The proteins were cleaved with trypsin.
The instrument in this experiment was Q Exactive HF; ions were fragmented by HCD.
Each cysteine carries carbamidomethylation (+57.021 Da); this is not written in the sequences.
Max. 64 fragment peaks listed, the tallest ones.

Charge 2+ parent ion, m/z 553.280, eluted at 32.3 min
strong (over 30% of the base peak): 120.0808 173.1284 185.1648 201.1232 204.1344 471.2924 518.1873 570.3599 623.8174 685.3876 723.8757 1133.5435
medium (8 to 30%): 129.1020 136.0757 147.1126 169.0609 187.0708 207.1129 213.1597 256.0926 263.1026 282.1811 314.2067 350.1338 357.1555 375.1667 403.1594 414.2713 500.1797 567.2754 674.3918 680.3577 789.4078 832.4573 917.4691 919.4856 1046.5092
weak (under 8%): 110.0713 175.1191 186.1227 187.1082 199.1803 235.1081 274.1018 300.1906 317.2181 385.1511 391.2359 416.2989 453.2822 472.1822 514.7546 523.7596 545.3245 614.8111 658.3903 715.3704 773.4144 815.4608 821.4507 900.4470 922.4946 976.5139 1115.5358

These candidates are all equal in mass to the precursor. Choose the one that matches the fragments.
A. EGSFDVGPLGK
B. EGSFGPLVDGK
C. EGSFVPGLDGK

A
Series b and y, matched ions: 12 for A, 8 for B and 8 for C.

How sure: 99%
Labelled peaks: 120.0808 immonium F, 129.1020 y1-18, 147.1126 y1, 169.0609 b2-18, 186.1227 y2-18, 187.0708 b2, 187.1082 y2-17, 204.1344 y2, 256.0926 b3-18, 274.1018 b3, 300.1906 y3-17, 317.2181 y3, 350.1338 int. SFD, 403.1594 b4-18, 414.2713 y4, 471.2924 y5, 518.1873 b5-18, 570.3599 y6, 685.3876 y7, 832.4573 y8, 919.4856 y9, 976.5139 y10
Another precursor seems to contribute: LVSILSEQDEELRK [z=3] - 213.1597 b2, 416.2989 y3, 789.4078 y6, 917.4691 y7, 1046.5092 y8, 1133.5435 y9